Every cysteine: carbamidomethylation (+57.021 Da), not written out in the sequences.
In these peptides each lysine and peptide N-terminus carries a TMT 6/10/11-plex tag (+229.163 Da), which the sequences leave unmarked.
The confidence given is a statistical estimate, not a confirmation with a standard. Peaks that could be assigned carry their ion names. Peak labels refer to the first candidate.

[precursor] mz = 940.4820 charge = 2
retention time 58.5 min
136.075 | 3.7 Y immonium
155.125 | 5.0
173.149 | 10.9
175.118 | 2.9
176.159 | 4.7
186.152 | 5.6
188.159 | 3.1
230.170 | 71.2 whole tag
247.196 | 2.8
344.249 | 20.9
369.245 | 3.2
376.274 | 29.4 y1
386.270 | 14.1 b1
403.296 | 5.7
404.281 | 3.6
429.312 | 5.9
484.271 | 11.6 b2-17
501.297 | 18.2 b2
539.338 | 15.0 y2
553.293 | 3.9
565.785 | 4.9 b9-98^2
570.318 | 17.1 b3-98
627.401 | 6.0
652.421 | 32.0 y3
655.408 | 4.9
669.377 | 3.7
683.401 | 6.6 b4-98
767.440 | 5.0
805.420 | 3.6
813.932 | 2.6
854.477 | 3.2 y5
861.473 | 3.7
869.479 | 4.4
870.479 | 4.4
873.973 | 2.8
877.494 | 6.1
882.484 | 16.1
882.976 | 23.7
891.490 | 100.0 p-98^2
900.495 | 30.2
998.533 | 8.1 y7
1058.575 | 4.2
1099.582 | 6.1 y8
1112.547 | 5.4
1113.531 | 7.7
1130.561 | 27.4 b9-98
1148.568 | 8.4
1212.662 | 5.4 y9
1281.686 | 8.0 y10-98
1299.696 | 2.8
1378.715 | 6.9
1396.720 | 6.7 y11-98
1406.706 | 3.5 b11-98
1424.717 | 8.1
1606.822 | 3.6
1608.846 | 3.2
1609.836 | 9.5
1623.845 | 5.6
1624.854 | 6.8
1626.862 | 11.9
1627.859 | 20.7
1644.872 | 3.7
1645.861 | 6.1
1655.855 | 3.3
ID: RDS[+79.9663]LTGSSDLYK
Confidence: 99%
Other candidates: none
Modified residues: phosphorylation on S3; Precursor mass error: +0.0 ppm; Matched intensity: 56%; Backbone bonds with an ion: 9 of 11; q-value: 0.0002; From protein: Pumilio homolog 1 (PUM1, Q14671); Protein's organism: Homo sapiens; Residues the ladder does not order: G6-S7, S8-D9

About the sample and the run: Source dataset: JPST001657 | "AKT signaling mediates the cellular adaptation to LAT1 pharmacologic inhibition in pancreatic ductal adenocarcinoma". Derived from Homo sapiens. The study asks how pancreatic cancer cells adapt to pharmacologic inhibition of the amino acid transporter LAT1. MIA PaCa-2 cells were treated with the LAT1 inhibitor JPH203, and a second experiment combined it with the AKT inhibitor MK-2206. Each experiment is one TMT-multiplexed set: the phosphoproteomics set was enriched by IMAC and run as several fractions, and the combination set was run as two runs. Proteolysis was carried out with trypsin. The instrument used was Q Exactive.